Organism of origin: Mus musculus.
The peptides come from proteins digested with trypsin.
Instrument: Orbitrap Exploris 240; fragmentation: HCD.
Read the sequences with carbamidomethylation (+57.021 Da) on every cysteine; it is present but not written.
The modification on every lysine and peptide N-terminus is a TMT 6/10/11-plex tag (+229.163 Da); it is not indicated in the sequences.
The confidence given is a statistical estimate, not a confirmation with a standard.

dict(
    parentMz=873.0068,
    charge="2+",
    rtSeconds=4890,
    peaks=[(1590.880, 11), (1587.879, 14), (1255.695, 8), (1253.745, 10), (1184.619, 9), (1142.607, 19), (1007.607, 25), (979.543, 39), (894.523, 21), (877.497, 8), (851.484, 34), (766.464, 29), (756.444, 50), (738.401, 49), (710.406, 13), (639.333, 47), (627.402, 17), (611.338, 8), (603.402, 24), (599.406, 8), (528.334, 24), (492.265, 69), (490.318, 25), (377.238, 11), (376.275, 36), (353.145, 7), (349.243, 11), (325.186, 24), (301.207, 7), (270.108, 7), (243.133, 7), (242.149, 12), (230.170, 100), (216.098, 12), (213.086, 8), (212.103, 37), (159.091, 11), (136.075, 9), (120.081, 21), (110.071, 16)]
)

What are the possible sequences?
FDFVLQYLNK
Posterior probability: 0.99

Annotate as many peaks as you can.
376.275 (y1); 490.318 (y2); 603.402 (y3); 766.464 (y4); 894.523 (y5); 1007.607 (y6); 1253.745 (y8); 377.238 (b1); 492.265 (b2); 639.333 (b3); 738.401 (b4); 851.484 (b5); 979.543 (b6); 1142.607 (b7); 1255.695 (b8); 877.497 (y5-NH3); 349.243 (a1); 611.338 (a3); 710.406 (a4); 242.149 (internal-LQ); 120.081 (imm(F)); 136.075 (imm(Y)); 230.170 (intact tag)

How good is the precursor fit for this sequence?
Calculated m/z: 873.0055; error: +1.4 ppm.

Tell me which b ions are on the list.
b1, b2, b3, b4, b5, b6, b7 and b8.

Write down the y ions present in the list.
y1, y2, y3, y4, y5, y6 and y8.

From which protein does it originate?
Glutaminase liver isoform, mitochondrial (Gls2, Q571F8), residues 288 to 297.